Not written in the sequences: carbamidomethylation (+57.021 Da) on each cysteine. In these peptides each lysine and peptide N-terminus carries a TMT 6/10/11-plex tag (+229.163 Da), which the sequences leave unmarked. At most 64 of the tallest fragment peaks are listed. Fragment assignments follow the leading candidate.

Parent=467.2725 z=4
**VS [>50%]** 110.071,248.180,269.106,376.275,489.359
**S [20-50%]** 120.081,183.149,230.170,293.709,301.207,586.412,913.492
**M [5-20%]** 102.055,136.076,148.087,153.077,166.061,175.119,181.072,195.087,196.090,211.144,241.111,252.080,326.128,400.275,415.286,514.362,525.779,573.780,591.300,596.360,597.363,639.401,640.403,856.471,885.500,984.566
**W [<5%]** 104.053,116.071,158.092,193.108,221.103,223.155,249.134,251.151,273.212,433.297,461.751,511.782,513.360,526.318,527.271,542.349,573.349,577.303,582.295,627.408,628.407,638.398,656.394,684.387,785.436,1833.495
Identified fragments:
ion	m/z
y1+ +K	376.28
y2+ +L	489.36
y3+ +P	586.41
y3++	293.71
y12++	656.39
b9++	527.27
b11++ +AG	591.30
b11-H2O++	582.30
imm(M)	104.05
imm(H)	110.07
cleaved tag	230.17
ID: MHGGGPSVTAGVPLK, probable
Elemental formula: C77[13C]8H142N20[15N]2O22S
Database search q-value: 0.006
Protein: Monofunctional C1-tetrahydrofolate synthase, mitochondrial (Mthfd1l, Q3V3R1)
Location: 748-762
Stretches of unproven order: M1-G3, G4-T9, A10-G11

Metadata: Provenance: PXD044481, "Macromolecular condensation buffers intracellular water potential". Sample origin: Mus musculus. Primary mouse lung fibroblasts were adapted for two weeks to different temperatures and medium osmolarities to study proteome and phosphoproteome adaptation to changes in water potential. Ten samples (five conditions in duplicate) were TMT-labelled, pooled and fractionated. Lysis in urea, Lys-C/trypsin digestion, TMT10plex labelling, pooled, basic pH reverse-phase fractionation into 18 fractions, nanoLC-MS/MS on Q Exactive Plus, data-dependent acquisition. Sample conditions: material: primary lung fibroblasts; tmt channels: control, hypoosmotic, hyperosmotic, low temperature, high temperature (duplicates) mixed in one run. Digestion: trypsin. Fragmentation was done with HCD.